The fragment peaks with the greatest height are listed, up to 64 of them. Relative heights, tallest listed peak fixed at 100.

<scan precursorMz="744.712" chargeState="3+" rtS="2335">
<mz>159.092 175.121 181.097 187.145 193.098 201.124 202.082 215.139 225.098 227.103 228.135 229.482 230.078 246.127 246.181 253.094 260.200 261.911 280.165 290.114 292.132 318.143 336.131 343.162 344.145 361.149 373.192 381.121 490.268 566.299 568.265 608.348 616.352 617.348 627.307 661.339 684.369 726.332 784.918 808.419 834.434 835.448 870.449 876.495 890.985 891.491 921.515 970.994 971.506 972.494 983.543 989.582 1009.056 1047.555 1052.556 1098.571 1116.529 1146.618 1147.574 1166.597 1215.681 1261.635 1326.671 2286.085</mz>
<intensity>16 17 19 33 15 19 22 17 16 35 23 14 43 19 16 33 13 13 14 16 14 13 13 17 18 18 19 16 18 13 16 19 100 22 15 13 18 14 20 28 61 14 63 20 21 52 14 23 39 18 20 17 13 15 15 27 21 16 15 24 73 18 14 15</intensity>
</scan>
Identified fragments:
246.181: y2
292.132: b3
373.192: internal C[+57.0215]LV
381.121: internal GYC[+57.0215]
608.348: y10²⁺
616.352: y5
784.918: y13²⁺
834.434: y14²⁺
876.495: y7
890.985: y15²⁺
970.994: y16²⁺
989.582: y8
1215.681: y10
Hits:
1) AGYC[+57.0215]LVESHPEIFIPLC[+57.0215]VK - very strong
Explained intensity: 29%
Backbone bonds with an ion: 9 of 18
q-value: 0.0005
Order not shown by the fragments: A1-Y3, E7-H9, P10-E11, F13-I14, P15-C17, V18-K19

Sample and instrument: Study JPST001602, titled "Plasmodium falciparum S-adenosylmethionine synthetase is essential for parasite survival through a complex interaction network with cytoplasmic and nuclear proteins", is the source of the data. Proteins were proteolysed with trypsin. Fragmented by HCD.